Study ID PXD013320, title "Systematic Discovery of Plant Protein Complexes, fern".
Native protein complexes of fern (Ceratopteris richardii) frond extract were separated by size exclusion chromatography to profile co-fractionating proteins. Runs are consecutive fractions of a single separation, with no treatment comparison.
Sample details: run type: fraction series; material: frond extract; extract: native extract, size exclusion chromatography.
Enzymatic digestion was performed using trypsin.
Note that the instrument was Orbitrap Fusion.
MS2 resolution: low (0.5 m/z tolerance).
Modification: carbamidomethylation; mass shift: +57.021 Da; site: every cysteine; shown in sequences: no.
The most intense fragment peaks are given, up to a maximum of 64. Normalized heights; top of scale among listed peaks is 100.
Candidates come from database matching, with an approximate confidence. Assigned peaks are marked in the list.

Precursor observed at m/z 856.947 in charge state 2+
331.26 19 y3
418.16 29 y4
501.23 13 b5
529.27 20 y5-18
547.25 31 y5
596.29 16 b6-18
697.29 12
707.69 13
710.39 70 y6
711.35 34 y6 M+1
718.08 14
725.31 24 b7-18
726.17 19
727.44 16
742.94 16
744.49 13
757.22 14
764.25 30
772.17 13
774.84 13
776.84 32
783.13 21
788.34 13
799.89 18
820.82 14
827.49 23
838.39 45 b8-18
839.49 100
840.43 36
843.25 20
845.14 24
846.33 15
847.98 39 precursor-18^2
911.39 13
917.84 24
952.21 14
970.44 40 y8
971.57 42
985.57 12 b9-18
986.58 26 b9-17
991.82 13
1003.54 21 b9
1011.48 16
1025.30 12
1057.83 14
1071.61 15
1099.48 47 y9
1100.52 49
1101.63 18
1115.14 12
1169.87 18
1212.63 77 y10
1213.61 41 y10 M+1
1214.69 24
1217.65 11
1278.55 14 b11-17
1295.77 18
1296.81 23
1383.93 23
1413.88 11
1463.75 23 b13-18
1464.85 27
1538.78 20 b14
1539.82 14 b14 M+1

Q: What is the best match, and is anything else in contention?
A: SVNSLLEIFYESVGR, 0.99

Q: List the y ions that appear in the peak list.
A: y3, y4, y5, y6, y8, y9 and y10.

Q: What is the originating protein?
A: alpha-L-fucosidase (KP509_02G075700, A0A8T2V7F2), residues 297 to 311.

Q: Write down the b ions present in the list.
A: b5, b9 and b14.

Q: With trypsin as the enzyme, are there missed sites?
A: Count: 0.